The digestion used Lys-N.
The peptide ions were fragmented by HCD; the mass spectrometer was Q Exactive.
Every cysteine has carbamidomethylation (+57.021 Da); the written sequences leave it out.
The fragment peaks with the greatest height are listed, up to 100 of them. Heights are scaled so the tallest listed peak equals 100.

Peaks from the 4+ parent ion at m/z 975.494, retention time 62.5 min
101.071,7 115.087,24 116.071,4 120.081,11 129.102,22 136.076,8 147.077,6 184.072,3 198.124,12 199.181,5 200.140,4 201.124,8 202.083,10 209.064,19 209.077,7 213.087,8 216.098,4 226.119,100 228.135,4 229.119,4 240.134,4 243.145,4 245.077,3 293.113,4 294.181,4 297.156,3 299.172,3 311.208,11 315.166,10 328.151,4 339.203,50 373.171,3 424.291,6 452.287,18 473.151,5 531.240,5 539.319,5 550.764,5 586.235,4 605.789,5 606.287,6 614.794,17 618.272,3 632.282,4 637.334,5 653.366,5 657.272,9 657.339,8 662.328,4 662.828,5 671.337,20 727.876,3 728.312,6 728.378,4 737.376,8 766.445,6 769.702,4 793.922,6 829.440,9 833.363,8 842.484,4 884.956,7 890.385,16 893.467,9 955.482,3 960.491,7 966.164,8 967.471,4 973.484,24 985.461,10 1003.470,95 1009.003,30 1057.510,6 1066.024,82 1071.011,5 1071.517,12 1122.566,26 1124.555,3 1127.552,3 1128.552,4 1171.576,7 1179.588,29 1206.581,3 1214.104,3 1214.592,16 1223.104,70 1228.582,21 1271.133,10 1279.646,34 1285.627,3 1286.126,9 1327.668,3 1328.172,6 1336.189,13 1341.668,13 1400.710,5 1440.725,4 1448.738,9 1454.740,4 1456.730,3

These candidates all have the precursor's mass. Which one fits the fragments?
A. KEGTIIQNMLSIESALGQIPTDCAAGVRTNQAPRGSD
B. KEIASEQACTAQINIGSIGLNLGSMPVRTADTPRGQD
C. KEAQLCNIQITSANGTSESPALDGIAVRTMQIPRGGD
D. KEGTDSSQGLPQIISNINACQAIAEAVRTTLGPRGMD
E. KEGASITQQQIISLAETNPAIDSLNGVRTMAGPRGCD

D, peptide KEGTDSSQGLPQIISNINACQAIAEAVRTTLGPRGMD. Matched b and y ions by option: 5 for A, 2 for B, 2 for C, 31 for D and 3 for E.

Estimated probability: 99%
Annotation:
101.07	Q immonium
184.07	int(SN-H2O)
198.12	int(PQ-CO)
200.14	int(NI-CO)
201.12	int(IS)
202.08	int(SN)
216.10	int(SQ)
226.12	int(PQ)
228.14	int(NI)
240.13	b2-H2O
297.16	b3-H2O
299.17	int(QGL)
315.17	b3
339.20	int(LPQ)
452.29	int(LPQI)
531.24	b5
539.32	int(PQIIS)
550.76	b11++
605.79	b12-H2O++
606.29	b12-NH3++
614.79	b12++
618.27	b6
632.28	y6
637.33	y12++
653.37	int(PQIISN)
662.33	b13-H2O++
662.83	b13-NH3++
671.34	b13++
727.88	b14++
728.38	y14-H2O++
737.38	y14++
793.92	y15++
829.44	y16++
833.36	b8
884.96	b17++
890.39	b9
893.47	y17++
966.16	y27+++
973.48	y18++
985.46	b10-H2O
1003.47	b10
1009.00	y19++
1057.51	b20++
1066.02	y20++
1122.57	y21++
1179.59	y22++
1214.10	y23-H2O++
1223.10	y23++
1228.58	b12
1271.13	y24-NH3++
1279.65	y24++
1327.67	y25-NH3++
1328.17	y25-NH3++ M+1
1336.19	y25++
1341.67	b13
1448.74	y27++
1454.74	b14
1456.73	y14-NH3